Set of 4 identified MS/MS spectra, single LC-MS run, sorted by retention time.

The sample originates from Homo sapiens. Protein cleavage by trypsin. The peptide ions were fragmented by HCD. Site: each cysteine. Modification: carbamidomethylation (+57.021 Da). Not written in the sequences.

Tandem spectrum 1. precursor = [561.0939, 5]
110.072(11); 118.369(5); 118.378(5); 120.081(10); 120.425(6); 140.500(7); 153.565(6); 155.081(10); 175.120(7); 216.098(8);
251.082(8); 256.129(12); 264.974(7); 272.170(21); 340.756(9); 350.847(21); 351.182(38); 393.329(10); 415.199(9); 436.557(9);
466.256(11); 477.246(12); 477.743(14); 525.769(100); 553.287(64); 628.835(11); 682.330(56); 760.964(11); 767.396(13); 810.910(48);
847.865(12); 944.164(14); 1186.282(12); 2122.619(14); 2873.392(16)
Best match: LSVHVTALTHM(ox)PTFSIPGTLESGHPR - 90%
Marked peaks: {"y1": 175.120, "y2": 272.170, "y4": 466.256, "y5": 553.287, "y6": 682.330, "y9^2": 477.246, "y10^2": 525.769, "y10^3": 350.847, "b14-H2O^2": 767.396, "b15-H2O^2": 810.910, "int PG": 155.081, "int PGT": 256.129, "imm. H": 110.072, "imm. F": 120.081, "y9^2 13C": 477.743}

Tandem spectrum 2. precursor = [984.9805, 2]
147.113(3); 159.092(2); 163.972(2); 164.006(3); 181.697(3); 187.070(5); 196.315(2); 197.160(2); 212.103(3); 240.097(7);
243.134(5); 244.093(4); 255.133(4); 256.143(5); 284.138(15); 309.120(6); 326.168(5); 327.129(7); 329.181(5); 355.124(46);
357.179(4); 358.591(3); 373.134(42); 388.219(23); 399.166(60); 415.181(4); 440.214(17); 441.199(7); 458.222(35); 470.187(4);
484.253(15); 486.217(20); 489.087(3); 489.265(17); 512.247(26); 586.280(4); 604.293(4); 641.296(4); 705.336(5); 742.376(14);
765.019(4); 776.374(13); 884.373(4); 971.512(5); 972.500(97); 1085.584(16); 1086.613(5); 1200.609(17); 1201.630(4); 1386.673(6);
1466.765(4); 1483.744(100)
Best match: EGADIPWDIPVATN(deam)TPSGK - 99%
Marked peaks: {"y1": 147.113, "y4": 388.219, "y5": 489.265, "y6": 604.293, "y7": 705.336, "y8": 776.374, "y10": 972.500, "y11": 1085.584, "y12": 1200.609, "y13": 1386.673, "y14": 1483.744, "y14^2": 742.376, "b2": 187.070, "b4": 373.134, "b5": 486.217, "b8": 884.373, "y6-H2O": 586.280, "b3-H2O": 240.097, "b4-H2O": 355.124, "a5": 458.222, "int GAD": 244.093, "int PW-CO": 256.143, "int PW": 284.138, "int DIP": 326.168, "int PWD": 399.166, "int TN(deam)TP": 415.181, "int DIPW": 512.247, "imm. W": 159.092}

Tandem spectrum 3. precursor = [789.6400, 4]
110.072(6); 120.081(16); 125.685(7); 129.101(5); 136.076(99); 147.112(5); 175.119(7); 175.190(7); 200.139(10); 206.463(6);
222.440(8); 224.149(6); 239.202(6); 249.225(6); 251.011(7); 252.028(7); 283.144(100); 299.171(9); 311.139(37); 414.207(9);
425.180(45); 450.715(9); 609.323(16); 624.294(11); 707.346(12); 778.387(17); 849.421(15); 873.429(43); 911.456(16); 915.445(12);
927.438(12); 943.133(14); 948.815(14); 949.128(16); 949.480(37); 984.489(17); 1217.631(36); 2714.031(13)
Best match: YFNLASQGGHILAFYNLAQMHASGTGVMR picked at isotope +1 - 90%
Marked peaks: {"y1": 175.119, "y7": 707.346, "y8": 778.387, "y9": 915.445, "y17^2": 927.438, "y24^3": 849.421, "y27^3": 948.815, "b2": 311.139, "b3": 425.180, "a2": 283.144, "int NLA": 299.171, "imm. H": 110.072, "imm. F": 120.081, "imm. Y": 136.076}

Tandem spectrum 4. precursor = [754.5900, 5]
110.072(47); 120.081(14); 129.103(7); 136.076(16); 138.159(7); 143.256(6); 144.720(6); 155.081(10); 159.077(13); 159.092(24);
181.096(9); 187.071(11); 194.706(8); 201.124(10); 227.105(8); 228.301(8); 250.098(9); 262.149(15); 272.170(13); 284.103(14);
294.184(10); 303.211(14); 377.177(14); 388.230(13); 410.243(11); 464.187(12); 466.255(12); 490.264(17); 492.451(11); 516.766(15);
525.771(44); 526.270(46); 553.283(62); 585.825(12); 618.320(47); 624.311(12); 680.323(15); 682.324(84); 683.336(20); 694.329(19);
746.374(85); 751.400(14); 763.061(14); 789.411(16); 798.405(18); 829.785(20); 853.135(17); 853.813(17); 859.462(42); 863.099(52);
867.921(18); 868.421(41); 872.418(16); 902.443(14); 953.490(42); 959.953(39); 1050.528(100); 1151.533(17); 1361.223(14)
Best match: WNYIYDKLSVHVTALTHMPTFSIPGTLESGHPR picked at isotope +1 - 90%
Marked peaks: {"y2": 272.170, "y4": 466.255, "y5": 553.283, "y6": 682.324, "y9": 953.490, "y10": 1050.528, "y10^2": 525.771, "y15^2": 798.405, "b3": 464.187, "y10-H2O^2": 516.766, "y15-H2O^2": 789.411, "b2-NH3": 284.103, "imm. H": 110.072, "imm. F": 120.081, "imm. Y": 136.076, "imm. W": 159.092, "y10^2 13C": 526.270}